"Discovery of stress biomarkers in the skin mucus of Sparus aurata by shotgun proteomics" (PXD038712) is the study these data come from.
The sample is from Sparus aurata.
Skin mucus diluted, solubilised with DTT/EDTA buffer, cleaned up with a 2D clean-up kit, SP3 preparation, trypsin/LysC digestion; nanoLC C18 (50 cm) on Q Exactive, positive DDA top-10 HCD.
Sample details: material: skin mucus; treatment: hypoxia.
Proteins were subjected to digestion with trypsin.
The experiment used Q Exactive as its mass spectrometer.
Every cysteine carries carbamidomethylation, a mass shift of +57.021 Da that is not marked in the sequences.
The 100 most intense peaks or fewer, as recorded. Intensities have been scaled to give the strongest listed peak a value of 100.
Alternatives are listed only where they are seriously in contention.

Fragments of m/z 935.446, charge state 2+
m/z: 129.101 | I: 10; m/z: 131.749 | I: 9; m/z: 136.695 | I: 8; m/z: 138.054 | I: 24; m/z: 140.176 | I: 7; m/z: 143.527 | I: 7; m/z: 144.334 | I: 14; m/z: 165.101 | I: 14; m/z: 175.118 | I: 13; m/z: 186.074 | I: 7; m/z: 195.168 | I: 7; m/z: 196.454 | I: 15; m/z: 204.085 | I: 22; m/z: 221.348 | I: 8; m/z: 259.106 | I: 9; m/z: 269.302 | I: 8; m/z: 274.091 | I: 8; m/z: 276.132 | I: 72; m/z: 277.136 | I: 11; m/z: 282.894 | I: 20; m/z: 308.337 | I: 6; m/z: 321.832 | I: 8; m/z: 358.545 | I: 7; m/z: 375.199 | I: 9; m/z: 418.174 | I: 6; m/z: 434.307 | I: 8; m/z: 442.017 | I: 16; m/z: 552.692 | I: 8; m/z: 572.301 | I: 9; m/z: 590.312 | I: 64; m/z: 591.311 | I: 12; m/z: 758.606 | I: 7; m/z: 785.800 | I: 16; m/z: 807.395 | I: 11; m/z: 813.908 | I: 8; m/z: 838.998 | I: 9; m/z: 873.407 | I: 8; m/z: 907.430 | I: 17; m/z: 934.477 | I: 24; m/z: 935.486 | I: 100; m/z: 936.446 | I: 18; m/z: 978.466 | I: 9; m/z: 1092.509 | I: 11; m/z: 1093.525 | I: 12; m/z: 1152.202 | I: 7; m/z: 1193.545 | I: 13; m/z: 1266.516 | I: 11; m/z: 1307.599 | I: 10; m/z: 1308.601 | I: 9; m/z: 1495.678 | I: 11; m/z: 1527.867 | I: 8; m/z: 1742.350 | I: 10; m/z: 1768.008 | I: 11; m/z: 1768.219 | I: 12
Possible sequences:
#1 FQVSTNTNATSEPTTGSK, good
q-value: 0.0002
Species: Sparus aurata
Ions assigned: y1-H2O 129.101; b2-NH3 259.106; b2 276.132; b2 M+1 277.136; b3 375.199; y6-H2O 572.301; y6 590.312; y6 M+1 591.311; y9 907.430; y10 978.466; y11 1092.509; y12 1193.545; y13 1307.599; y13 M+1 1308.601; y15 1495.678